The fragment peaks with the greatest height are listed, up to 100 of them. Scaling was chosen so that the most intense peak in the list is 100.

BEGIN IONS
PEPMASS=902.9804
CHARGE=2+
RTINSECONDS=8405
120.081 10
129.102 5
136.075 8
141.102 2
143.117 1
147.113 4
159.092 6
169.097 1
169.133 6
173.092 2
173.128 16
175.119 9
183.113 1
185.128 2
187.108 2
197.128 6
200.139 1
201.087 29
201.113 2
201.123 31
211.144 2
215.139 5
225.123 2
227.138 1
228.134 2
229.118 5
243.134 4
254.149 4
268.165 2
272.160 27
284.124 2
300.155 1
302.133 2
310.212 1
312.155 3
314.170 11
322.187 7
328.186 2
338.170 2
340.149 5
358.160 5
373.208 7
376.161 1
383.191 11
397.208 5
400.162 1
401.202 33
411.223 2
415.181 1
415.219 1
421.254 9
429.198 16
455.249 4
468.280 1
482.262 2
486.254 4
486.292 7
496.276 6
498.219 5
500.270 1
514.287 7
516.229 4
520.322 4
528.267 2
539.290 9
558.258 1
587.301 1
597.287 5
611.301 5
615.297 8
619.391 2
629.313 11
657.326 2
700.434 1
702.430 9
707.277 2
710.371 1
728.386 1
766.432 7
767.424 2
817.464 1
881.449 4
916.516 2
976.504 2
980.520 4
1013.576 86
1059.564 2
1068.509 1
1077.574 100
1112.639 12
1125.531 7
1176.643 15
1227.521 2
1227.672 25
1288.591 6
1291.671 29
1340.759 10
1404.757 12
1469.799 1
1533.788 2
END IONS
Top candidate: SLAEIDVPVDM[Oxidation]VVVFR (very high, 99%)
Chemical formula: C81H133N19O25S
Theoretical neutral mass: 1803.9441 Da
Explained intensity: 84%
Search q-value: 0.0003
Stretches of unproven order: S1-L2
Fragment annotation:
175.119 y1
322.187 y2
421.254 y3
520.322 y4
619.391 y5
766.432 y6
881.449 y7
980.520 y8
1077.574 y9
539.290 y9(2+)
1176.643 y10
1291.671 y11
1404.757 y12
1533.788 y13
201.123 b2
272.160 b3
401.202 b4
514.287 b5
629.313 b6
728.386 b7
702.430 y6-CH4SO
1013.576 y9-CH4SO
1059.564 y9-H2O
1112.639 y10-CH4SO
1227.672 y11-CH4SO
1340.759 y12-CH4SO
1469.799 y13-CH4SO
183.113 b2-H2O
254.149 b3-H2O
383.191 b4-H2O
496.276 b5-H2O
611.301 b6-H2O
710.371 b7-H2O
173.128 a2
373.208 a4
486.292 a5
169.133 VP-CO internal
173.092 AE-CO internal
185.128 LA internal
197.128 VP internal
201.087 AE internal
215.139 EI-CO internal
225.123 EI-H2O internal
229.118 ID internal
243.134 EI internal
312.155 DVP internal
314.170 LAE internal
328.186 IDV internal
340.149 EID-H2O internal
358.160 EID internal
411.223 DVPV internal
429.198 AEID internal
558.258 PVDM[Oxidation]V internal
657.326 PVDM[Oxidation]VV internal
120.081 Imm-F

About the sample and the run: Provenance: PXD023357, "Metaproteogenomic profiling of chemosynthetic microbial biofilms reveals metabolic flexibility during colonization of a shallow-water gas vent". Recorded for this sample: organism: microbial mat metagenome (Epsilon- and Gammaproteobacteria); material: filamentous microbial biofilm; setting: shallow-water marine gas vent, about 3 m depth; extract: total protein, Laemmli buffer and urea, in-gel trypsin digest; method: label-free nanoLC-MS/MS, C18, Q Exactive HF, data-dependent acquisition. Protein digestion was performed with trypsin.